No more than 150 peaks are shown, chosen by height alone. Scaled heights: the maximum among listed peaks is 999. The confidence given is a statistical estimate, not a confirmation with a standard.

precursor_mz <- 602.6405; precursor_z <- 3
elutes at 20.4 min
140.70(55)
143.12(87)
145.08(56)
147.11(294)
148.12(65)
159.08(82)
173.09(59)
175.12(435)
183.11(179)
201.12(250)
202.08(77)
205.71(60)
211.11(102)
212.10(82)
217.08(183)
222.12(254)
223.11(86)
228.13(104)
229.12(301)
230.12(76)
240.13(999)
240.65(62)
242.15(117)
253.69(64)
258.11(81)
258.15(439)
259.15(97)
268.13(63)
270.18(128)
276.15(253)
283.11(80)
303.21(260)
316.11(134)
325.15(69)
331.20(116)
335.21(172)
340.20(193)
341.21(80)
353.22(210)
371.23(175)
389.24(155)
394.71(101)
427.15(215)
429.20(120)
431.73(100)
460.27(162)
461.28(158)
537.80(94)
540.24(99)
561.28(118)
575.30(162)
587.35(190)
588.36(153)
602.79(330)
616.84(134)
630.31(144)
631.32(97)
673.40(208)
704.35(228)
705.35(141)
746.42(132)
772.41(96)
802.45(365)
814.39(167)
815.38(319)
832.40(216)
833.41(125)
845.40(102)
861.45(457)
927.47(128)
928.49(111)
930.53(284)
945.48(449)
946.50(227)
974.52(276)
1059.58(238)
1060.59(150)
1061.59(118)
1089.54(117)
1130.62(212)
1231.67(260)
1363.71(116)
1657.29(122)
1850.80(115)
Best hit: INSEMTAEKEQIEKR (high, 99%)
Modified residues: none
Molecular formula: C74H128N22O28S
Theoretical neutral mass: 1804.8989 Da
Intensity explained: 17%
Bonds covered: 9 of 14
Measured neutral mass: 1804.900 Da
Fragment assignments:
y1: 175.12
b2-NH3: 211.11
b2: 228.13
y2: 303.21
y5: 673.40
y6: 802.45
y7: 930.53
y8: 1059.58
y9: 1130.62
y10: 1231.67

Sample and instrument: Source organism: Madurella mycetomatis. Sample details: strain: MM55; material: mycelia; treatment: iron limitation; time: 7 days; medium: iron-deplete yeast nitrogen base with glucose and glutamine, pH 6.5; extract: SDS lysate, FASP tryptic digest. Digestion was done with trypsin. Spectra were recorded on Q Exactive using HCD fragmentation.